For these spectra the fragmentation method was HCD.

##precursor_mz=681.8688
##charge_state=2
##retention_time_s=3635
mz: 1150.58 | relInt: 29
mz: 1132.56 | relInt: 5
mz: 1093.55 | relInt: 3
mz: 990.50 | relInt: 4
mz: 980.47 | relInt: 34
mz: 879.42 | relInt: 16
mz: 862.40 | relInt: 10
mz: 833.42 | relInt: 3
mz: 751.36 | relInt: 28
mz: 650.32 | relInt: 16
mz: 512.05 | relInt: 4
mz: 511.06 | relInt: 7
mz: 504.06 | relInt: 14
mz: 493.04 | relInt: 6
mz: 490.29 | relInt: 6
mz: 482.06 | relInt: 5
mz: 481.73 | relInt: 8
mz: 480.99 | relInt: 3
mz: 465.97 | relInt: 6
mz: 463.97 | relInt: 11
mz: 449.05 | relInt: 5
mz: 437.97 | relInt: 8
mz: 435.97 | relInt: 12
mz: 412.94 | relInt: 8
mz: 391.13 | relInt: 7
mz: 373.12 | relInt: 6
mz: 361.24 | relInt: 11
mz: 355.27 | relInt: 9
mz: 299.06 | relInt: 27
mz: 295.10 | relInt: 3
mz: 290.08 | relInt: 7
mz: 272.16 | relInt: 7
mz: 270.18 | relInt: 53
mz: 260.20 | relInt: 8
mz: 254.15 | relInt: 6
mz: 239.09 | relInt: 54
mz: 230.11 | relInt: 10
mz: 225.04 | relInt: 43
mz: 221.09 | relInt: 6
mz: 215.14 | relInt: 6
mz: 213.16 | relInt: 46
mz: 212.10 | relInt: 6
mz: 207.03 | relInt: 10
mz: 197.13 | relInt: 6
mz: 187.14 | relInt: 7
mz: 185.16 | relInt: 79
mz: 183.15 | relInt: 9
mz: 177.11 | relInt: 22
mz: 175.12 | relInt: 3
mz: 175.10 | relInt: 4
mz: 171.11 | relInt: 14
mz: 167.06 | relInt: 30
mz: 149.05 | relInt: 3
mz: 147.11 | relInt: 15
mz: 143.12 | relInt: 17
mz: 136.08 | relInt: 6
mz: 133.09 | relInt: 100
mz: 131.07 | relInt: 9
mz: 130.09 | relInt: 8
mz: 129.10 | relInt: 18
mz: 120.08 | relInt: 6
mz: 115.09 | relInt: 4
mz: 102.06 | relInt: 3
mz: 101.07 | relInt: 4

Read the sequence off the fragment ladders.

For the precursor at m/z 681.8688 in charge state 2+, the neutral mass is 1361.723 Da.

y ladder from the C-terminus, baseline water + proton = 19.018:
y1 147.11: +128.09 = K
y2 260.20: +113.09 = L/I
y3 361.24: +101.04 = T
y4 490.29: +129.05 = E
y5 650.32: +160.03 = C(+57.02)
y6 751.36: +101.04 = T
y7 879.42: +128.06 = Q
y8 980.47: +101.05 = T
y9 1093.55: +113.08 = L/I
y10 1150.58: +57.03 = G
End of the y ladder to MH+: 212.15 = a gap that may be L/I + V (this step gives no order)

The b series is read from the N-terminus and starts from a proton (1.007):
b2 213.16: +212.15 = a gap that may be L/I + V (this step gives no order)
b3 270.18: +57.02 = G

These steps get as far as <gap 212.15>GLTQTC[Carbamidomethyl]ETLK, leaving the gaps open. Leu and Ile weigh the same, so both are written L.

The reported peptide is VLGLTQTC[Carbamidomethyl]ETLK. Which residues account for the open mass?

The gap of 212.15 is VL, calculated 212.152.
Total: 1361.722 Da calculated, 1361.723 Da from the precursor.

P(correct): 0.99
Peaks accounted for:
147.11,y(1)
260.20,y(2)
361.24,y(3)
490.29,y(4)
650.32,y(5)
751.36,y(6)
879.42,y(7)
980.47,y(8)
1093.55,y(9)
1150.58,y(10)
213.16,b(2)
270.18,b(3)
129.10,y(1)-18
130.09,y(1)-17
862.40,y(7)-17
481.73,y(8)-18^2+
1132.56,y(10)-18
185.16,a(2)
254.15,int(GLT-18)
272.16,int(GLT)
373.12,int(TC[Carbamidomethyl]E-18)
391.13,int(TC[Carbamidomethyl]E)
101.07,imm Q
102.06,imm E